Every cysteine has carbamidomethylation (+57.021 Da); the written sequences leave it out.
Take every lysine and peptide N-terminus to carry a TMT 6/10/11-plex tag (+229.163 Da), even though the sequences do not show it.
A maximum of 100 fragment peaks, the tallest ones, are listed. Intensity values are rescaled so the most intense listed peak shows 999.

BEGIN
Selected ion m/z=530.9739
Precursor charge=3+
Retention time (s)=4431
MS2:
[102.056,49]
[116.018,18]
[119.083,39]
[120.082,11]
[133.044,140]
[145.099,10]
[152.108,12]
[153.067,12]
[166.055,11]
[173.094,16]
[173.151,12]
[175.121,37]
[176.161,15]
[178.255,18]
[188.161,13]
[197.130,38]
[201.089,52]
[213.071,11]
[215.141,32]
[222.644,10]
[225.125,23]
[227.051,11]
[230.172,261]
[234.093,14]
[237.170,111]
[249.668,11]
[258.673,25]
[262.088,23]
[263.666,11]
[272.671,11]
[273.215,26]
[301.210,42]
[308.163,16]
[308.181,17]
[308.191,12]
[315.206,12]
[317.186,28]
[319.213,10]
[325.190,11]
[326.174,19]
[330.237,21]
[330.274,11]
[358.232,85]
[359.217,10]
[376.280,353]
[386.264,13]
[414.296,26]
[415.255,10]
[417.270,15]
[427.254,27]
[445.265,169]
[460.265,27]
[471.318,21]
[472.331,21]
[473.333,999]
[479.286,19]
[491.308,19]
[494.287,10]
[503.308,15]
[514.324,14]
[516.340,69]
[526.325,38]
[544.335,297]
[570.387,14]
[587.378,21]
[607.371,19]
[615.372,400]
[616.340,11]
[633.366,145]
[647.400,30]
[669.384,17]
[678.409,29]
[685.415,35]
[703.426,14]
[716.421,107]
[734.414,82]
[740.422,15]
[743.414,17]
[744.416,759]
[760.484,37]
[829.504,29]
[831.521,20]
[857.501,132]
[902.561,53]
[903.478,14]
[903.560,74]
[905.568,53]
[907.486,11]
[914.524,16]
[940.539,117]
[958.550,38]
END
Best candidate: QSVAELTCPK (0.99)
Modifications: only the fixed ones
Elemental formula: C63[13C]8H121N15[15N]2O21S
Monoisotopic mass: 1589.8853 Da
Mass error: +9.2 ppm
Share of listed intensity explained: 80%
Cleavages seen: 9 of 9
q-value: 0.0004
From protein: Cobyrinate a,c-diamide synthase (cbiA, Q24Q43)
Species: Desulfitobacterium hafniense
Stretches of unproven order: none
Ions assigned: {"102.056": "Imm-E", "133.044": "Imm-C(cam)", "173.094": "int AE-CO", "197.130": "int LT-H2O", "201.089": "int AE", "215.141": "int LT", "230.172": "intact tag", "234.093": "int TC-CO", "237.170": "y2 2+", "262.088": "int TC", "317.186": "y3 2+", "330.237": "a1", "358.232": "b1", "376.280": "y1", "417.270": "a2", "427.254": "b2-H2O", "445.265": "b2", "473.333": "y2", "516.340": "a3", "526.325": "b3-H2O", "544.335": "b3", "587.378": "a4", "615.372": "b4", "616.340": "y3-NH3", "633.366": "y3", "716.421": "a5", "734.414": "y4", "744.416": "b5", "829.504": "a6", "857.501": "b6", "940.539": "b7-H2O", "958.550": "b7"}

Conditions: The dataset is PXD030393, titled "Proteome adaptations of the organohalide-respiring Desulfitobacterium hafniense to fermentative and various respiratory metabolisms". Sample organism: Desulfitobacterium hafniense DCB-2. The sample: strain: DCB-2; material: cells; extract: OFF-Gel peptide fraction; fraction: 06. Digestion was done with trypsin. Fragmentation by HCD; spectra measured on Orbitrap Fusion Lumos.